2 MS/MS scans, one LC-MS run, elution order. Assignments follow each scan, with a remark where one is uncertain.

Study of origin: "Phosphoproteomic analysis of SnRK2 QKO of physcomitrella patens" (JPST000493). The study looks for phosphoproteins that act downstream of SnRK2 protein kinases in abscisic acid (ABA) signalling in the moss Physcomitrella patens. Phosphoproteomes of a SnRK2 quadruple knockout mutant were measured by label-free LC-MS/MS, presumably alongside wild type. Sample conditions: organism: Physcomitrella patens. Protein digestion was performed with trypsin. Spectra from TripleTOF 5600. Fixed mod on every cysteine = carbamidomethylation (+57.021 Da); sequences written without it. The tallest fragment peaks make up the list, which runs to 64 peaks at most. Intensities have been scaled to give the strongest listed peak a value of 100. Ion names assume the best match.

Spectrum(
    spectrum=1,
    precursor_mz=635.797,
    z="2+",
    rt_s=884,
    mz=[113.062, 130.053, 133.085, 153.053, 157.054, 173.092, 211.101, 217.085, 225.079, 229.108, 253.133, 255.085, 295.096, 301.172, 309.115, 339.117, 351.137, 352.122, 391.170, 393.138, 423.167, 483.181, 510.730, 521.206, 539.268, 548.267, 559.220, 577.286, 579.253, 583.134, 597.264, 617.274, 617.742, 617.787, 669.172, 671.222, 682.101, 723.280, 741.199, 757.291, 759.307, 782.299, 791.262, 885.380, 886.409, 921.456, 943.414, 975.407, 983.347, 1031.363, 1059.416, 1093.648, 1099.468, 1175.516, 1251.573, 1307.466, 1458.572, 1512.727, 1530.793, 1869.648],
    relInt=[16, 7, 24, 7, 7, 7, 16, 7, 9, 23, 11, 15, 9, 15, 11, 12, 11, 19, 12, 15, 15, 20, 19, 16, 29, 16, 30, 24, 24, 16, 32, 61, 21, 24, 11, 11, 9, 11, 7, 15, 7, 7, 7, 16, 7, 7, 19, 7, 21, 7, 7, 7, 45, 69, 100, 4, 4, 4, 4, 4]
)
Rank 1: none found

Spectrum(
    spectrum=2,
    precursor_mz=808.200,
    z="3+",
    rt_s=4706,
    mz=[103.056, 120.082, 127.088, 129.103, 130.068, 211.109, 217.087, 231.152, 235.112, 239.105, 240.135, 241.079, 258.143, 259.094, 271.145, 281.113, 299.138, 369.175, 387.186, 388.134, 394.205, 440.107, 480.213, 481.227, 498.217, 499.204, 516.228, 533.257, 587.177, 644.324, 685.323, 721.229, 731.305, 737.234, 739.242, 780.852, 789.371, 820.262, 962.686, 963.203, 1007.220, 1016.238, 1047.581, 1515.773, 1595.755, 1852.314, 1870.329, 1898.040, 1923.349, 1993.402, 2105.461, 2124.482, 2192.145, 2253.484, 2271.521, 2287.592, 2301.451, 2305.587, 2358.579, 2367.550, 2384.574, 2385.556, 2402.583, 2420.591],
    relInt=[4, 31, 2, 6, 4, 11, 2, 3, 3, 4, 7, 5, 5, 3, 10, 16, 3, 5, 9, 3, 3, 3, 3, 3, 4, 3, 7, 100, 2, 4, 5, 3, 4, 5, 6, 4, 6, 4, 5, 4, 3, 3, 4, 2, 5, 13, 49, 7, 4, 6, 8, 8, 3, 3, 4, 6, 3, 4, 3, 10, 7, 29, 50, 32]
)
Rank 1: no reliable match